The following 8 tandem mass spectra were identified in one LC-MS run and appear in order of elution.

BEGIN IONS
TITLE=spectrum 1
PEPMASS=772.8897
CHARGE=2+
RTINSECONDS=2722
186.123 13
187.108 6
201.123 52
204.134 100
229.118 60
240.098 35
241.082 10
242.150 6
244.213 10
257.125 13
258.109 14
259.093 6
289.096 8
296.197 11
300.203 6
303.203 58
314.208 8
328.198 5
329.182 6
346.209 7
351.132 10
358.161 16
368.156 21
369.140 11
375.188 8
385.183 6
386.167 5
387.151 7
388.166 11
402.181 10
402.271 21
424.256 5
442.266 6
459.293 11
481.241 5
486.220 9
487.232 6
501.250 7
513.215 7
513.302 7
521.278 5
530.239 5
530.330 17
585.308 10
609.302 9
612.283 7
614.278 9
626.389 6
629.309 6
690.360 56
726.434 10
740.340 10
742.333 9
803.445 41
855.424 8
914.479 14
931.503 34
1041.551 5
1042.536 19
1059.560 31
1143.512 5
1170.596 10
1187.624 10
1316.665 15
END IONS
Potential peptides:
1) VEEQQQLC(+57.02)QVVGK (very strong)
Elemental formula: C64H109N19O23S | Calculated mass: 1543.7664 Da | Cleavages seen: 10 of 12 | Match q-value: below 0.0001 | Protein match: Vacuolar protein sorting 35, putative (EHI_041950, C4M4G0) | Stretches of unproven order: V1-E2, G12-K13
Ion assignments: y2-18 = 186.12, y2-17 = 187.11, a2 = 201.12, y2 = 204.13, b2 = 229.12, internal EQ-18 = 240.10, internal EE-18 = 241.08, internal QL = 242.15, internal QQ = 257.13, internal EQ = 258.11, internal EE = 259.09, internal C(+57.02)Q = 289.10, y3 = 303.20, b3 = 358.16, internal EQQ-18 = 368.16, internal EEQ-18 = 369.14, internal QQQ = 385.18, internal EQQ = 386.17, internal EEQ = 387.15, internal C(+57.02)QV = 388.17, internal QLC(+57.02) = 402.18, y4 = 402.27, b4 = 486.22, internal C(+57.02)QVV = 487.23, internal LC(+57.02)QV = 501.25, y5-17 = 513.30, internal QQLC(+57.02) = 530.24, y5 = 530.33, b5 = 614.28, y6 = 690.36, b6 = 742.33, y7 = 803.45, b7 = 855.42, y8-17 = 914.48, y8 = 931.50, y9-17 = 1042.54, y9 = 1059.56, b9 = 1143.51, y10-17 = 1170.60, y10 = 1187.62, y11 = 1316.67

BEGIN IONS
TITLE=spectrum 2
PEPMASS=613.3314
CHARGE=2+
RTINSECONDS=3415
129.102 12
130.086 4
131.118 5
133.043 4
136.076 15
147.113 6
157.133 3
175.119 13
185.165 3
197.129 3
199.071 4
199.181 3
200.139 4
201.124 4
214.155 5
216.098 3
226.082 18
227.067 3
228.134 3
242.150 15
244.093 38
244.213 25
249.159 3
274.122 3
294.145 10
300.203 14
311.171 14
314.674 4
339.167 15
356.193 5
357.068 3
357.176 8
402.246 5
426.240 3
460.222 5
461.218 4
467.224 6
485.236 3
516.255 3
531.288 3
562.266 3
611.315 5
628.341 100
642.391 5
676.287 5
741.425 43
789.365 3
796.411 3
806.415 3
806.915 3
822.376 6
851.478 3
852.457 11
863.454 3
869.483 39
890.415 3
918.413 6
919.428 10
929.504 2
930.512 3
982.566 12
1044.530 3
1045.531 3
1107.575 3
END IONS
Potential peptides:
1) ENIQLPENLR (very strong)
Elemental formula: C52H88N16O18 | Calculated mass: 1224.6463 Da | Cleavages seen: 7 of 9 | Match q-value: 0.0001 | Protein match: Uncharacterized protein (EHI_143640, C4M810) | Stretches of unproven order: E1-N2, N8-L9
Ion assignments: y1 = 175.12, internal NI-28 = 200.14, internal IQ-28 = 214.16, a2 = 216.10, b2-18 = 226.08, b2-17 = 227.07, internal NI = 228.13, internal IQ = 242.15, b2 = 244.09, y5^2+ = 314.67, b3-18 = 339.17, internal NIQ = 356.19, b3 = 357.18, y3 = 402.25, y7-18^2+ = 426.24, b4-18 = 467.22, b4 = 485.24, y4 = 531.29, y5-17 = 611.32, y5 = 628.34, y6 = 741.43, y7-18 = 851.48, y7-17 = 852.46, y7 = 869.48, y8 = 982.57

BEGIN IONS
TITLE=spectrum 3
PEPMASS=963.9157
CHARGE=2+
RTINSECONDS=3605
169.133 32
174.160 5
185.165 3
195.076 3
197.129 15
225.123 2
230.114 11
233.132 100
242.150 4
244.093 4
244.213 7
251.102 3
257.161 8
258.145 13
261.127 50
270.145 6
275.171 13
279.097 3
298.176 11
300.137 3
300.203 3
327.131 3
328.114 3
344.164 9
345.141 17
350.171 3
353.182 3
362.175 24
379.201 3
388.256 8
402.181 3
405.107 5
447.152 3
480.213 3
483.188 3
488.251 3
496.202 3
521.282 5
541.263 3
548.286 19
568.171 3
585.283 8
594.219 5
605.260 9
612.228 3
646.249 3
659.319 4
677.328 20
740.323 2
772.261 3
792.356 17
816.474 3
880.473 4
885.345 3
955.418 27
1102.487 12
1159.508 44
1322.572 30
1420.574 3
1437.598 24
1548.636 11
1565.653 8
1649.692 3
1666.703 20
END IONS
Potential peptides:
1) M(+15.99)ITQDYGFYDEC(+57.02)IQK (very strong)
Elemental formula: C84H123N19O29S2 | Calculated mass: 1925.8176 Da | Cleavages seen: 12 of 14 | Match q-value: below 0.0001 | Stretches of unproven order: M1-I2, Q14-K15
Ion assignments: b2-64 = 197.13, internal TQ = 230.11, a2 = 233.13, internal IQ = 242.15, internal QD = 244.09, internal DY-28 = 251.10, y2-18 = 257.16, y2-17 = 258.15, b2 = 261.13, y2 = 275.17, internal DY = 279.10, b3-64 = 298.18, internal TQD-18 = 327.13, b3-18 = 344.16, internal TQD = 345.14, b3 = 362.18, y3 = 388.26, internal C(+57.02)IQ = 402.18, internal DEC(+57.02) = 405.11, internal DYGF = 483.19, b5-64 = 541.26, y4 = 548.29, internal YDEC(+57.02) = 568.17, b5 = 605.26, y5-18 = 659.32, y5 = 677.33, y6 = 792.36, y7 = 955.42, y8 = 1102.49, y9 = 1159.51, y10 = 1322.57, y11-17 = 1420.57, y11 = 1437.60, y12-17 = 1548.64, y12 = 1565.65, y13-17 = 1649.69, y13 = 1666.70

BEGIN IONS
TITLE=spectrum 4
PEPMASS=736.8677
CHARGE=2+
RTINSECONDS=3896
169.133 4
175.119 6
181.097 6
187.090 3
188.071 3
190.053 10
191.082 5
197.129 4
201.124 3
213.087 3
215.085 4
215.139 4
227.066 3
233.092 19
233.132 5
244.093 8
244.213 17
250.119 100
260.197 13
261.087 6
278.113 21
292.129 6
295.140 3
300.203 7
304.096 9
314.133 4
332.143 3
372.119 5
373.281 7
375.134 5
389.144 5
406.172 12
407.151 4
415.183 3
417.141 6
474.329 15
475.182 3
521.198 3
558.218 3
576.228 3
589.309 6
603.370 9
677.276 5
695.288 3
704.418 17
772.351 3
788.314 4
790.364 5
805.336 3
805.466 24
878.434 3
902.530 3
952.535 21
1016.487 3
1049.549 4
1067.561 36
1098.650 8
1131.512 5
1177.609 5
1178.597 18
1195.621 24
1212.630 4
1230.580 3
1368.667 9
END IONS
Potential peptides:
1) NYQDFTTETLLK (very strong)
Elemental formula: C66H101N15O23 | Calculated mass: 1471.7195 Da | Cleavages seen: 9 of 11 | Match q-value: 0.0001 | Protein match: Vacular protein sorting 33A, putative (EHI_135210, C4M107) | Stretches of unproven order: N1-Y2, L11-K12
Ion assignments: internal TL-18 = 197.13, internal TL = 215.14, internal QD = 244.09, a2 = 250.12, y2 = 260.20, b2-17 = 261.09, b2 = 278.11, internal YQ = 292.13, internal TTE-18 = 314.13, internal TTE = 332.14, y3 = 373.28, b3-17 = 389.14, b3 = 406.17, y4 = 474.33, b4 = 521.20, y10-18^2+ = 589.31, y5 = 603.37, y6 = 704.42, y7 = 805.47, y8 = 952.54, y9-18 = 1049.55, y9 = 1067.56, y10-18 = 1177.61, y10-17 = 1178.60, y10 = 1195.62

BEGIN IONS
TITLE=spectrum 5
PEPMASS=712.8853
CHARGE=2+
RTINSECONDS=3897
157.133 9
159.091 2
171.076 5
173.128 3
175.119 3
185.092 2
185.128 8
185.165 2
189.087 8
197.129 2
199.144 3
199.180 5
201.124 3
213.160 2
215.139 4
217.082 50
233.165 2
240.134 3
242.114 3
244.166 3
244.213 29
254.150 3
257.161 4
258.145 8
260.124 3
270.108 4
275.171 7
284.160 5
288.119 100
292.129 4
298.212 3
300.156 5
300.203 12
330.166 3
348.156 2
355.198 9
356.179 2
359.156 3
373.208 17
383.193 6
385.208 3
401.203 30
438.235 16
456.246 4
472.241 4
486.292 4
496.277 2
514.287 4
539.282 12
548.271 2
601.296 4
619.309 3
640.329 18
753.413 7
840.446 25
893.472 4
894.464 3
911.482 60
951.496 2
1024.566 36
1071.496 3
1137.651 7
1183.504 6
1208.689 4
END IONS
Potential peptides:
1) TDALIASITTYQK (very strong)
Elemental formula: C63H105N15O22 | Calculated mass: 1423.7559 Da | Cleavages seen: 10 of 12 | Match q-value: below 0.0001 | Protein match: Uncharacterized protein (EHI_068500, C4LU41) | Stretches of unproven order: T1-D2, Q12-K13
Ion assignments: internal AL-28 = 157.13, internal SI-28 = 173.13, internal AL = 185.13, a2 = 189.09, internal IT-18 = 197.13, internal SI = 201.12, internal IT = 215.14, b2 = 217.08, y2-18 = 257.16, y2-17 = 258.15, a3 = 260.12, b3-18 = 270.11, y2 = 275.17, b3 = 288.12, internal YQ = 292.13, internal ALI = 298.21, internal DAL = 300.16, a4 = 373.21, b4-18 = 383.19, b4 = 401.20, y3 = 438.24, y8^2+ = 456.25, a5 = 486.29, b5-18 = 496.28, b5 = 514.29, y4 = 539.28, y5 = 640.33, y6 = 753.41, y7 = 840.45, y8-18 = 893.47, y8-17 = 894.46, y8 = 911.48, y9 = 1024.57, y10 = 1137.65, y11 = 1208.69

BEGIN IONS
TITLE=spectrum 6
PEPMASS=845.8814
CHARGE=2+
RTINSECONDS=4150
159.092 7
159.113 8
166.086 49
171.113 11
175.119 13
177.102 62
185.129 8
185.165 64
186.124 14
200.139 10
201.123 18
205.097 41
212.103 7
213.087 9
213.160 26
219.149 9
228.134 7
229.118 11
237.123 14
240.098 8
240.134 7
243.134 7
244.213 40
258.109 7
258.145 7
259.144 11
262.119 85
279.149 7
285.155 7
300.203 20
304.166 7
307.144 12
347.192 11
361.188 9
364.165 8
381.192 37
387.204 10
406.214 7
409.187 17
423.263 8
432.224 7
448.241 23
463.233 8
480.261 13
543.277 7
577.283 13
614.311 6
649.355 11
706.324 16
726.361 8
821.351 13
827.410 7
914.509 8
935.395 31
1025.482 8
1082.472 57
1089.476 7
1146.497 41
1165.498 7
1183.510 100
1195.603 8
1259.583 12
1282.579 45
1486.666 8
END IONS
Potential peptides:
1) GFGFVTFNDEETAEK (very strong)
Elemental formula: C76H107N17O27 | Calculated mass: 1689.7522 Da | Cleavages seen: 11 of 14 | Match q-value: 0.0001 | Protein match: Splicing factor, arginine/serine-rich, putative (EHI_048210, C4M4B2) | Stretches of unproven order: G1-F2, A13-K15
Ion assignments: a2 = 177.10, internal VT = 201.12, b2 = 205.10, y2-18 = 258.15, b3 = 262.12, internal GFV = 304.17, y3 = 347.19, a4 = 381.19, b4 = 409.19, y4 = 448.24, y5 = 577.28, y6 = 706.32, y7 = 821.35, y8 = 935.40, y9 = 1082.47, y10-18 = 1165.50, y10 = 1183.51, y11 = 1282.58, y13 = 1486.67
Probable co-eluting peptide: GIFNLGDM(+15.99)TSSEYIK (2+), giving b2 = 171.11, y3 = 423.26, b4 = 432.22, y7 = 827.41, y9 = 1089.48, y10 = 1146.50, y11 = 1259.58

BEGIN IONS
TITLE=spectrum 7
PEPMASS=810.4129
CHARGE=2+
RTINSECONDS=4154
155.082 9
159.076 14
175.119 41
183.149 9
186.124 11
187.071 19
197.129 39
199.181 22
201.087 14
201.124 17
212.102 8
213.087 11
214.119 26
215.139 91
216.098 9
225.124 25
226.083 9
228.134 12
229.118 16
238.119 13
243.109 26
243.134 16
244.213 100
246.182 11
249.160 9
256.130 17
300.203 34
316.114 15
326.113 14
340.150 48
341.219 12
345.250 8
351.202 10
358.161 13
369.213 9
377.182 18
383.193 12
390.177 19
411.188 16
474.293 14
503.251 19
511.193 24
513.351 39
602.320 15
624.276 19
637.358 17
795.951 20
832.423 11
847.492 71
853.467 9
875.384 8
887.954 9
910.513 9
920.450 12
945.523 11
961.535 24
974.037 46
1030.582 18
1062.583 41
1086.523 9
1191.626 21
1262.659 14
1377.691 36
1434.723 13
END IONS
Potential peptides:
1) EIDAETNPLYEVVK (very strong)
Elemental formula: C72H114N16O26 | Calculated mass: 1618.8090 Da | Cleavages seen: 10 of 13 | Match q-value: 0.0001 | Protein match: Thioredoxin domain-containing protein (EHI_175280, B1N3J4) | Stretches of unproven order: E1-I2, P8-L9, V13-K14
Ion assignments: a2 = 215.14, b2-18 = 225.12, b2 = 243.13, y2 = 246.18, internal DAE = 316.11, b3-18 = 340.15, y3 = 345.25, b3 = 358.16, b4-18 = 411.19, y4 = 474.29, internal PLYE = 503.25, internal PLYEV = 602.32, y5 = 637.36, y7 = 847.49, y8 = 961.54, y9 = 1062.58, y10 = 1191.63, y11 = 1262.66, y12 = 1377.69

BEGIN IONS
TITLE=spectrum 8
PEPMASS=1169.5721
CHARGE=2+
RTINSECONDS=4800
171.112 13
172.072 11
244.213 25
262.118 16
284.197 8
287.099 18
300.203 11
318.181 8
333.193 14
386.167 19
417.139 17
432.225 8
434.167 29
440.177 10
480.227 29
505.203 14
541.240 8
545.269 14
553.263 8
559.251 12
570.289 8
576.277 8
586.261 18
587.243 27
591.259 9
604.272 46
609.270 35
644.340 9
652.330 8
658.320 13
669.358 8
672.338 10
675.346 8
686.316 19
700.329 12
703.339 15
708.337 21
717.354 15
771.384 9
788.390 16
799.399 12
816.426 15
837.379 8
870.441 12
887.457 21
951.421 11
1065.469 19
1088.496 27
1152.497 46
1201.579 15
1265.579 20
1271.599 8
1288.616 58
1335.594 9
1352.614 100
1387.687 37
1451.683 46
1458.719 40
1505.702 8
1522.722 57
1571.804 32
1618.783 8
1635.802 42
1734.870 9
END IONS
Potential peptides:
1) VAFNGDVLAVSLSNNEVEM(+15.99)WK (very strong)
Elemental formula: C103H160N26O34S | Calculated mass: 2337.1311 Da | Cleavages seen: 17 of 20 | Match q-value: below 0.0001 | Protein match: Sec 13 protein, putative (EHI_001050, A0A8U0WPV8) | Stretches of unproven order: V1-A2, G5-D6, W20-K21
Ion assignments: b2 = 171.11, internal NG = 172.07, internal FN = 262.12, internal VLA = 284.20, internal NGD = 287.10, b3 = 318.18, y2 = 333.19, internal NGDV = 386.17, b4 = 432.23, internal FNGD = 434.17, y3 = 480.23, y4-64 = 545.27, a6 = 576.28, b6-18 = 586.26, b6-17 = 587.24, y4-18 = 591.26, b6 = 604.27, y4 = 609.27, y5-64 = 644.34, a7 = 675.35, b7-17 = 686.32, b7 = 703.34, y5 = 708.34, b8-17 = 799.40, b8 = 816.43, y6 = 837.38, b9-17 = 870.44, b9 = 887.46, y7 = 951.42, y8 = 1065.47, y9-64 = 1088.50, y9 = 1152.50, y10-64 = 1201.58, y10 = 1265.58, y11-64 = 1288.62, y11-17 = 1335.59, y11 = 1352.61, y12-64 = 1387.69, y12 = 1451.68, y13-64 = 1458.72, y13-17 = 1505.70, y13 = 1522.72, y14-64 = 1571.80, y14-17 = 1618.78, y14 = 1635.80, y15 = 1734.87

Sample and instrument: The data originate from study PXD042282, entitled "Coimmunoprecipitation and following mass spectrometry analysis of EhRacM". Source species: Entamoeba histolytica HM-1:IMSS. Sample details: strain: HM-1:IMSS; material: trophozoites; genotype: empty vector (pEhEx-HA mock); treatment: DSP crosslinking; medium: BIS medium; extract: anti-HA co-immunoprecipitation eluate. Proteins were subjected to digestion with trypsin. Instrument used: Orbitrap Fusion Lumos.